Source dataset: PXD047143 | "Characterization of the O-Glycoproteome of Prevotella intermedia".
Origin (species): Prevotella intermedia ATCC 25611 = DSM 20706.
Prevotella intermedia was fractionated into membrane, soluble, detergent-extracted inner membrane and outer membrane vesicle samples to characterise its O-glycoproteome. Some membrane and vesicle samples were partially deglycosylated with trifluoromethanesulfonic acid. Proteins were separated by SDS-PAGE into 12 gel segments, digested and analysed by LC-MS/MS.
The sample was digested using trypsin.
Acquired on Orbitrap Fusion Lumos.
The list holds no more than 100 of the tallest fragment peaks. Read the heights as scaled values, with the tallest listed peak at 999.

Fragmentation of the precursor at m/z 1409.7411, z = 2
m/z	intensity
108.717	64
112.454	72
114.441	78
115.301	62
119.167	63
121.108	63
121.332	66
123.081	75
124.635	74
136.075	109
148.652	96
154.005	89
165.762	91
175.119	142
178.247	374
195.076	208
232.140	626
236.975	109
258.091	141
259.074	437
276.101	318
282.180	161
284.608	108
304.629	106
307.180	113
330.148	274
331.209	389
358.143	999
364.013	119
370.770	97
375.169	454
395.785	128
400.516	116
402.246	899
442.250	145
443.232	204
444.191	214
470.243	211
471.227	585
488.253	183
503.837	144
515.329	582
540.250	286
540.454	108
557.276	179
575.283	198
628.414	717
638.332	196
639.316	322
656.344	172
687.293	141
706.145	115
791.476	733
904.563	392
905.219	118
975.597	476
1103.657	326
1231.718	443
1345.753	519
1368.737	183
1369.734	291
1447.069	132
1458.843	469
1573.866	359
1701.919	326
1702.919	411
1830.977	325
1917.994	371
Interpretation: QM(ox)VLSVLNSEQDLNQQALYLLAVGR (prob. 0.99)
Formula: C122H204N34O40S
Precursor mass error: -0.6 ppm
Cleavages seen: 21 of 24
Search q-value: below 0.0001
Stretches of unproven order: Q1-M2, V6-N8
Interpreted peaks: 175.119: y1; 232.140: y2; 331.209: y3; 402.246: y4; 515.329: y5; 628.414: y6; 791.476: y7; 904.563: y8; 975.597: y9; 1103.657: y10; 1231.718: y11; 1345.753: y12; 1458.843: y13; 1573.866: y14; 1701.919: y15; 1830.977: y16; 1917.994: y17; 276.101: b2; 375.169: b3; 488.253: b4; 575.283: b5; 258.091: b2-H2O; 259.074: b2-NH3; 358.143: b3-NH3; 470.243: b4-H2O; 471.227: b4-NH3; 557.276: b5-H2O; 656.344: b6-H2O; 136.075: Imm-Y; 1702.919: y15 iso1